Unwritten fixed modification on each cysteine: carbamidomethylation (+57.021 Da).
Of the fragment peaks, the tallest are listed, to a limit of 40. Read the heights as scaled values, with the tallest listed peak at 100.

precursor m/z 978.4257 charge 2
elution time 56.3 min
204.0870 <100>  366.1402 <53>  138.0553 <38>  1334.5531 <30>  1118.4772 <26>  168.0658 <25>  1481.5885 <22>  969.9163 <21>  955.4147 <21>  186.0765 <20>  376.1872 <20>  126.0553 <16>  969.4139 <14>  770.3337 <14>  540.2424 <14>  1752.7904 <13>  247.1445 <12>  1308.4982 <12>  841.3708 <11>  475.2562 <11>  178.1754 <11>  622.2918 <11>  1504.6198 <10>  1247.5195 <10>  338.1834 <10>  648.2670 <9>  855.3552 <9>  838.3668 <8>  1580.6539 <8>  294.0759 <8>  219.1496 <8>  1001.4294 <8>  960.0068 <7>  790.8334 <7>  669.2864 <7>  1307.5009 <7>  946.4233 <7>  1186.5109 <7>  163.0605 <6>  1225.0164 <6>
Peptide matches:
- FVEVM[+15.9949]SEYNATQ[+0.9840]SDYR (prob. 99%)
Chemical formula: C84H122N20O32S
Precursor mass error: +5.8 ppm
Explained intensity: 48%
Order not shown by the fragments: F1-V2, S13-D14, Y15-R16
Labelled peaks:
219.1496  a2
247.1445  b2
338.1834  y2
376.1872  b3
475.2562  b4
540.2424  y4
622.2918  b5
669.2864  y5
770.3337  y6
790.8334  y13²⁺
838.3668  b7
841.3708  y7
855.3552  y14²⁺
946.4233  precursor-CH4SO²⁺
955.4147  y8
969.4139  precursor-H2O²⁺
969.9163  precursor-NH3²⁺
1001.4294  b8
1118.4772  y9
1186.5109  b10
1247.5195  y10
1334.5531  y11
1481.5885  y12
1580.6539  y13

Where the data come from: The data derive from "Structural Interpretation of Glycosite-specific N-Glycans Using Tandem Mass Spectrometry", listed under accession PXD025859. Sample details: organism: Mus musculus; material: brain; treatment: sialidase. Proteolysis was carried out with trypsin. Fragmentation: HCD; instrument: Orbitrap Fusion Lumos.